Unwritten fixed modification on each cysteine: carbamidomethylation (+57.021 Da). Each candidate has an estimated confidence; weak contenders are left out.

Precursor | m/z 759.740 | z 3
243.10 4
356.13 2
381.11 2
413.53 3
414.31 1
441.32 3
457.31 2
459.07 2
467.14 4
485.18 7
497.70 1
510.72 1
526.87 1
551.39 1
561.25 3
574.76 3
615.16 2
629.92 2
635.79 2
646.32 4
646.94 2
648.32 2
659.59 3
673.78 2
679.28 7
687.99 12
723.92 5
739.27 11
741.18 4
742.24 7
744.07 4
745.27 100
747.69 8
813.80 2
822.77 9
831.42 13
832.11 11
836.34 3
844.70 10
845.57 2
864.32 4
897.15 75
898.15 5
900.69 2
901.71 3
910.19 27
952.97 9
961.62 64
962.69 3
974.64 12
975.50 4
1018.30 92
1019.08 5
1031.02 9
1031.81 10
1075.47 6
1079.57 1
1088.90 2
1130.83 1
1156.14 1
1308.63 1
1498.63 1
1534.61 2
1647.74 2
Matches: no reliable match
Observed mass: 2276.198 Da

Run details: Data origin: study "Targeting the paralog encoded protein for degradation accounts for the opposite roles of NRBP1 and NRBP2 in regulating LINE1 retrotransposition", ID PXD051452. The material is from Homo sapiens. The sample: strain: MCF-7; material: cells; extract: immunoprecipitate, in-gel trypsin digest. Proteins were subjected to digestion with trypsin. Fragment tolerance: 0.5 m/z.